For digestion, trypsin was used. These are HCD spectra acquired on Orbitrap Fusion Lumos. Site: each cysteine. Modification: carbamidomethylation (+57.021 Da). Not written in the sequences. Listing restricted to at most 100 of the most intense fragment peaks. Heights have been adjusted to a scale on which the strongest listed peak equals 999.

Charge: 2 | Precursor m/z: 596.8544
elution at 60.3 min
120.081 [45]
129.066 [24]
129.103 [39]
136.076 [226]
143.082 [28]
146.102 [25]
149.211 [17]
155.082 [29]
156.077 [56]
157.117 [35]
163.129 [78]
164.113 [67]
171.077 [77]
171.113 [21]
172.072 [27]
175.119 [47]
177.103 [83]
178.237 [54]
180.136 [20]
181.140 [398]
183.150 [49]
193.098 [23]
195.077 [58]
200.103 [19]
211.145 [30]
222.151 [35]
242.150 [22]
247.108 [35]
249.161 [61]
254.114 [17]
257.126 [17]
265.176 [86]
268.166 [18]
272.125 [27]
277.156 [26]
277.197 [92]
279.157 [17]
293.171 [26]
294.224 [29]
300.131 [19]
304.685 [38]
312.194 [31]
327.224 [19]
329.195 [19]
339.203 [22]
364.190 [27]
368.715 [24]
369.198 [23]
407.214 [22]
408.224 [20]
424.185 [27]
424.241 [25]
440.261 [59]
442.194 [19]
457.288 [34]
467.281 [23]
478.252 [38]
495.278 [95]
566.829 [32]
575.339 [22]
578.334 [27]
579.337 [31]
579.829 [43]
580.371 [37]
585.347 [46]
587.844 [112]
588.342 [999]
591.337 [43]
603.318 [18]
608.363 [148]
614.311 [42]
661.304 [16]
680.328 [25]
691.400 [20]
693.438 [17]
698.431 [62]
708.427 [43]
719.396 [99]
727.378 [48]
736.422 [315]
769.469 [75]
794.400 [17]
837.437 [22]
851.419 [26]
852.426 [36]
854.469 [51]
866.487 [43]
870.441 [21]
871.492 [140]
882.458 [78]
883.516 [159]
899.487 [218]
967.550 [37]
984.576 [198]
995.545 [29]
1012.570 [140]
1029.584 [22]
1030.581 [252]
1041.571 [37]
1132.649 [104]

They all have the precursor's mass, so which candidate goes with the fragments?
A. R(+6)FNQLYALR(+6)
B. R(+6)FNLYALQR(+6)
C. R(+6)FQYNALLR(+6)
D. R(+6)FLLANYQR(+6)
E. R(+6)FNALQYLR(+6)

R(+6)FNALQYLR(+6), option E. The b and y ion matches total 8 for A, 6 for B, 6 for C, 4 for D and 16 for E.

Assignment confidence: 0.99
Peaks accounted for:
- Imm-F, 120.08
- Imm-Y, 136.08
- y1-H2O, 163.13
- y1-NH3, 164.11
- y1, 181.14
- int LQ, 242.15
- int YL-CO, 249.16
- int YL, 277.16
- y2-NH3, 277.20
- y2, 294.22
- b5 2+, 304.69
- b6 2+, 368.72
- b3-NH3, 407.21
- b3, 424.24
- y3-NH3, 440.26
- y3, 457.29
- a4, 467.28
- b4-NH3, 478.25
- b4, 495.28
- a5, 580.37
- y4, 585.35
- precursor-H2O 2+, 587.84
- precursor-NH3 2+, 588.34
- b5-NH3, 591.34
- b5, 608.36
- y5, 698.43
- a6, 708.43
- b6-NH3, 719.40
- b6, 736.42
- y6, 769.47
- y7-NH3, 866.49
- a7, 871.49
- b7-NH3, 882.46
- y7, 883.52
- b7, 899.49
- a8, 984.58
- b8-NH3, 995.55
- b8, 1012.57
- y8, 1030.58